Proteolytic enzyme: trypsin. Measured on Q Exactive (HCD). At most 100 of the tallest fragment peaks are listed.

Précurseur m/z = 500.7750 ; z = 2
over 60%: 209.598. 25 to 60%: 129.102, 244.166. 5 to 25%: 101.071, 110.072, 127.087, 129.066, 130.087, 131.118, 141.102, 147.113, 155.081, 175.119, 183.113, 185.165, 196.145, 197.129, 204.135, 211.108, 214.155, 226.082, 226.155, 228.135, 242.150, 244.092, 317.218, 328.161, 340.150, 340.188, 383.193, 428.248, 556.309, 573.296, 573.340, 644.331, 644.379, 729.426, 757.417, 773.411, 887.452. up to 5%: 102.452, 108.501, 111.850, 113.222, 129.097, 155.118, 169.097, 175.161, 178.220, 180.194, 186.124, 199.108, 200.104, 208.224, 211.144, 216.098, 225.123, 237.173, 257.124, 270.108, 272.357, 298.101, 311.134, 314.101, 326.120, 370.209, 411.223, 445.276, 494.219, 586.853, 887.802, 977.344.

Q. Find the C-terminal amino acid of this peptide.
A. K, that is, lysine.

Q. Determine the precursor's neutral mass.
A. 999.535 Da. Working: subtract the proton mass 1.00728 from the m/z, then multiply by 2.

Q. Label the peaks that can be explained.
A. 147.113: y1 +K, 204.135: y2 +G, 317.218: y3 +L, 445.276: y4 +Q, 573.340: y5 +Q, 644.379: y6 +A, 773.411: y7 +E, 887.452: y8 +N, 228.135: b2 +LN, 129.102: y1-H2O, 130.087: y1-NH3, 186.124: y2-H2O, 428.248: y4-NH3, 556.309: y5-NH3, 211.108: b2-NH3, 340.150: b3-NH3, 328.161: AQQ internal, 370.209: QQL internal, 101.071: immonium Q

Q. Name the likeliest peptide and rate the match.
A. LNEAQQLGK
P(correct): 99%